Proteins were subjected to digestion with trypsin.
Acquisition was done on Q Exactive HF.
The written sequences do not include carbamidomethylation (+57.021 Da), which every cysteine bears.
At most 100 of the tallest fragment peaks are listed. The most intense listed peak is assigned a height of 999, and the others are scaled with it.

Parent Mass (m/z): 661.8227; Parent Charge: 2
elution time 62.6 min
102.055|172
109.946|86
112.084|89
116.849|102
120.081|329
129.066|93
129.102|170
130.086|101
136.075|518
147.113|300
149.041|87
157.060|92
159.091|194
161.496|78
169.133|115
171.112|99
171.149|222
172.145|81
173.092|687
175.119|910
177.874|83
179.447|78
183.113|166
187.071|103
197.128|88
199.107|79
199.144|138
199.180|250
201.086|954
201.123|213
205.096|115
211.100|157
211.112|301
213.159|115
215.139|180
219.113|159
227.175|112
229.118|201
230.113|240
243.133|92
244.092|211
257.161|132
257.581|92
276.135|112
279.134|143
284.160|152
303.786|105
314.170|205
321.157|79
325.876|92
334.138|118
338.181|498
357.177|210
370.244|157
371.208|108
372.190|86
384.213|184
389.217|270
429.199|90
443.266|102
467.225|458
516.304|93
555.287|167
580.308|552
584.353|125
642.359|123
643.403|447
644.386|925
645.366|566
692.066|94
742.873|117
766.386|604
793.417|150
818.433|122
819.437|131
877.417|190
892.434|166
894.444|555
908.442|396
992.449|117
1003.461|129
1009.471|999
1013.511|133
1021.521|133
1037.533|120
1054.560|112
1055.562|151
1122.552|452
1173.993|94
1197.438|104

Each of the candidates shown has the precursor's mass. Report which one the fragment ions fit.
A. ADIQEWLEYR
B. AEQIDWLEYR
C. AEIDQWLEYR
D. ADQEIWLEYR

It's C: AEIDQWLEYR.

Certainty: almost certain
Ions assigned: 102.055 (Imm-E) | 136.075 (Imm-Y) | 159.091 (Imm-W) | 173.092 (a2) | 175.119 (y1) | 201.086 (b2) | 201.123 (internal ID-CO) | 215.139 (internal EI-CO) | 229.118 (internal ID) | 243.133 (internal EI) | 244.092 (internal DQ) | 314.170 (b3) | 321.157 (y2-NH3) | 338.181 (y2) | 357.177 (internal IDQ) | 429.199 (b4) | 467.225 (y3) | 580.308 (y4) | 766.386 (y5) | 877.417 (y6-NH3) | 894.444 (y6) | 992.449 (y7-NH3) | 1009.471 (y7) | 1122.552 (y8)